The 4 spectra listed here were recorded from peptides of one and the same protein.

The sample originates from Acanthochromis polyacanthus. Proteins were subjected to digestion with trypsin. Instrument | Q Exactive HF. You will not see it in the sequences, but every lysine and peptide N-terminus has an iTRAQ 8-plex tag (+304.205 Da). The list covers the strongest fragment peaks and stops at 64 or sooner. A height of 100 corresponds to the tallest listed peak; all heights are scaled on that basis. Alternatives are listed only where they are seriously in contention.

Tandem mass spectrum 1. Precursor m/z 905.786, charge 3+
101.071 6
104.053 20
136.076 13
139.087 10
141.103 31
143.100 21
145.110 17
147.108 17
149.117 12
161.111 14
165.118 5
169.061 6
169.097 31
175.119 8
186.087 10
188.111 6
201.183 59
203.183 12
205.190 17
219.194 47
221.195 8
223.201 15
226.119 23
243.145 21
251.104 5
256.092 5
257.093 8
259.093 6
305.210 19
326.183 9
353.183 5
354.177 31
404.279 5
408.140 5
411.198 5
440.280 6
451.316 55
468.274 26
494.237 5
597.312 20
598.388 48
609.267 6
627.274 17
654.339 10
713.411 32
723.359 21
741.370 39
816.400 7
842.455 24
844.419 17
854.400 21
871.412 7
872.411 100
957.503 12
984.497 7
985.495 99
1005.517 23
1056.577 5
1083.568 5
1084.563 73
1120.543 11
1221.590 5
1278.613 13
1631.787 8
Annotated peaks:
101.07 imm. Q
104.05 imm. M
136.08 imm. Y
141.10 int(PA-CO)
169.10 int(PA)
186.09 int(GQ)
226.12 int(PAG)
305.21 cleaved tag
354.18 int(PAGQ)
408.14 int(DYE)
411.20 int(PAGQG)
440.28 a1
451.32 y1
468.27 b1
597.31 b2
598.39 y2
654.34 b3
713.41 y3
723.36 b4-H2O
741.37 b4
816.40 y12^2
842.46 y4
844.42 a5
854.40 b5-H2O
872.41 b5
957.50 a6
985.50 b6
1005.52 y5
1084.56 b7
1120.54 y6
1221.59 y7
1278.61 y8
1631.79 y12
Potential peptides:
  YEGSMIVPAGQGTDYEDFK, 0.99

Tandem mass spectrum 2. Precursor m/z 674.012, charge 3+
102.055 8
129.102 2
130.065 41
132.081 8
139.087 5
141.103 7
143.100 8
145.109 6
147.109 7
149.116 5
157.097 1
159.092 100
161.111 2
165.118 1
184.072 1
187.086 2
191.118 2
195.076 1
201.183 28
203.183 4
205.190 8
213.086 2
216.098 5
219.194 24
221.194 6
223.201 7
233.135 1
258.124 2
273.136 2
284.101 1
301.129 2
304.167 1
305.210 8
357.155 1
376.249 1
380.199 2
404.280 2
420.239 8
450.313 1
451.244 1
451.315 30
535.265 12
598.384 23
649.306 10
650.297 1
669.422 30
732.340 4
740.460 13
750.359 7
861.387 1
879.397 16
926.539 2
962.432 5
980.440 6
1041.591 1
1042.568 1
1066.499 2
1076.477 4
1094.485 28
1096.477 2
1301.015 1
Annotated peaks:
102.06 imm. E
159.09 imm. W
216.10 int(NT)
258.12 int(WA)
273.14 int(NW-CO)
301.13 int(NW)
305.21 cleaved tag
420.24 b1
451.32 y1
535.27 b2
598.38 y2
649.31 b3
669.42 y3
732.34 b4-H2O
740.46 y4
750.36 b4
861.39 b5-H2O
879.40 b5
926.54 y5
962.43 b6-H2O
980.44 b6
1066.50 a7
1076.48 b7-H2O
1094.49 b7
Potential peptides:
  DDNTETNWAAFK, 0.99

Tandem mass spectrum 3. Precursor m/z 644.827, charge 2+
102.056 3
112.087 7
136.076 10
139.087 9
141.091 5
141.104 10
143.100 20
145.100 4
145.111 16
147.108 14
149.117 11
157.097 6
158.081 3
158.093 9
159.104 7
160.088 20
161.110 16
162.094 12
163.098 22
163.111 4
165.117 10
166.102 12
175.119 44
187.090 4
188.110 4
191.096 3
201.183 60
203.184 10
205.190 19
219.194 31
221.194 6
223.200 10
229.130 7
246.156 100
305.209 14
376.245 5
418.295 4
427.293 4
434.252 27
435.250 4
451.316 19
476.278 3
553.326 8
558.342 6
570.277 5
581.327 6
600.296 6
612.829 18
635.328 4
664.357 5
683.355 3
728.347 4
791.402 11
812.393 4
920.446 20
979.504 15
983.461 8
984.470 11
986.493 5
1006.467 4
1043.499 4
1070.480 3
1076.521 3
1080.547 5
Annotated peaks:
102.06 imm. E
112.09 imm. R-NH3
158.09 y1-NH3
175.12 y1
229.13 y2-NH3
246.16 y2
434.25 b1
553.33 a2
581.33 b2
612.83 p-CH4SO^2
664.36 b3-CH4SO
728.35 b3
791.40 y7-CH4SO
979.50 b6-CH4SO
1043.50 b6
Potential peptides:
  EFM[Oxidation]ISDAR, 0.99

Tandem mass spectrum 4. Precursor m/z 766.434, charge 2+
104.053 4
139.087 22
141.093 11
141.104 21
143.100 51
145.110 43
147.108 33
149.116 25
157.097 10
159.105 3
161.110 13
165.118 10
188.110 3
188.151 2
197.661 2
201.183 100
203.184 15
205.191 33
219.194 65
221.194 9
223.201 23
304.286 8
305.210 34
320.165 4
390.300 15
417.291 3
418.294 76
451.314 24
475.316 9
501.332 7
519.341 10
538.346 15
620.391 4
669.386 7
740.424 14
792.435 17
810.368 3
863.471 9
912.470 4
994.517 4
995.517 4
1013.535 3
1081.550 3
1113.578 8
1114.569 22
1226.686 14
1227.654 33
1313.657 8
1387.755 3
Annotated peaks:
104.05 imm. M
305.21 cleaved tag
390.30 a1
418.29 b1
451.31 y1
501.33 b2-H2O
519.34 b2
538.35 y2
620.39 b3
669.39 y3
740.42 y4
792.44 b5
863.47 b6
912.47 y6
994.52 b7
995.52 y7-H2O
1081.55 b8
1114.57 y8
Potential peptides:
  ITTGDAMSK, 0.99

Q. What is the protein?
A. Coactosin-like protein (A0A3Q1G764).

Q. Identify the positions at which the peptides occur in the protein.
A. DDNTETNWAAFK (19-30), YEGSMIVPAGQGTDYEDFK (31-49), ITTGDAMSK (64-72), EFMISDAR (111-118).

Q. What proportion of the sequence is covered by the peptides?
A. Sequence coverage is 34% (48 of 142 residues).